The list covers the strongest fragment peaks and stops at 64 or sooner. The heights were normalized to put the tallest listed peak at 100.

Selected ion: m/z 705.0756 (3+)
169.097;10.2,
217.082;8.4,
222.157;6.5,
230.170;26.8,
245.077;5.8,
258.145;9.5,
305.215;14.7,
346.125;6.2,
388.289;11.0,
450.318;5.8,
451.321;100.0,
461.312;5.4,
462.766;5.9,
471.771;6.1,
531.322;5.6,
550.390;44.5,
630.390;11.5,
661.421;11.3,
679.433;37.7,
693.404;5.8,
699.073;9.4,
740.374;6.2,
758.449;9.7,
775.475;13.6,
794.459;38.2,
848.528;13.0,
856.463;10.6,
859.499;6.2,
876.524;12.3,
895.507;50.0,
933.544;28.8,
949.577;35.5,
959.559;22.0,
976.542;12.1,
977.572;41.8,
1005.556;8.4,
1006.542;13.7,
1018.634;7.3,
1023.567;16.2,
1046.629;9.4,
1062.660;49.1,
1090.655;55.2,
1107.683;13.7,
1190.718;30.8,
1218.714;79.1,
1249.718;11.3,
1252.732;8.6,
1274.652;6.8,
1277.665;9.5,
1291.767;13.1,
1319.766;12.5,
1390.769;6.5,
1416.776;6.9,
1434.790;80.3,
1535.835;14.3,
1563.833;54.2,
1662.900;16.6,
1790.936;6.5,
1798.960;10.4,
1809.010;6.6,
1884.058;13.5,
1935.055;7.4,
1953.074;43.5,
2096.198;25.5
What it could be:
- [TMTpro]-RSVQTTLQTDEVK[TMTpro] 99%
Chemical formula: C78[13C]14H159N21[15N]4O30; Calculated monoisotopic mass: 2112.2036 Da; Precursor mass error: +0.7 ppm; Bond coverage: 10 of 12; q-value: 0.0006; Protein match: Erlin-1 (Erlin1, Q91X78); Organism: Mus musculus; Residues whose order the peaks leave open: S2-Q4
Peak assignments:
169.097;10.2 (?),
217.082;8.4 (internal TD),
222.157;6.5 (?),
230.170;26.8 (?),
245.077;5.8 (internal DE),
258.145;9.5 (?),
305.215;14.7 (whole tag),
346.125;6.2 (internal TDE),
388.289;11.0 (?),
450.318;5.8 (?),
451.321;100.0 (y1),
461.312;5.4 (b1),
462.766;5.9 (?),
471.771;6.1 (?),
531.322;5.6 (b2-NH3),
550.390;44.5 (y2),
630.390;11.5 (b3-NH3),
661.421;11.3 (y3-H2O),
679.433;37.7 (y3),
693.404;5.8 (?),
699.073;9.4 (prec-H2O+++),
740.374;6.2 (?),
758.449;9.7 (b4-NH3),
775.475;13.6 (b4),
794.459;38.2 (y4),
848.528;13.0 (a5),
856.463;10.6 (?),
859.499;6.2 (b5-NH3),
876.524;12.3 (b5),
895.507;50.0 (y5),
933.544;28.8 (?),
949.577;35.5 (a6),
959.559;22.0 (b6-H2O),
976.542;12.1 (?),
977.572;41.8 (b6),
1005.556;8.4 (y6-H2O),
1006.542;13.7 (y6-NH3),
1018.634;7.3 (?),
1023.567;16.2 (y6),
1046.629;9.4 (?),
1062.660;49.1 (a7),
1090.655;55.2 (b7),
1107.683;13.7 (?),
1190.718;30.8 (a8),
1218.714;79.1 (b8),
1249.718;11.3 (?),
1252.732;8.6 (?),
1274.652;6.8 (?),
1277.665;9.5 (?),
1291.767;13.1 (a9),
1319.766;12.5 (b9),
1390.769;6.5 (?),
1416.776;6.9 (b10-H2O),
1434.790;80.3 (b10),
1535.835;14.3 (a11),
1563.833;54.2 (b11),
1662.900;16.6 (b12),
1790.936;6.5 (?),
1798.960;10.4 (?),
1809.010;6.6 (?),
1884.058;13.5 (?),
1935.055;7.4 (?),
1953.074;43.5 (?),
2096.198;25.5 (?)

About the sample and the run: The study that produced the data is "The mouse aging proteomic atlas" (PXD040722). Sampled organism(s): Mus musculus. Digested with trypsin. MS used: Orbitrap Fusion Lumos.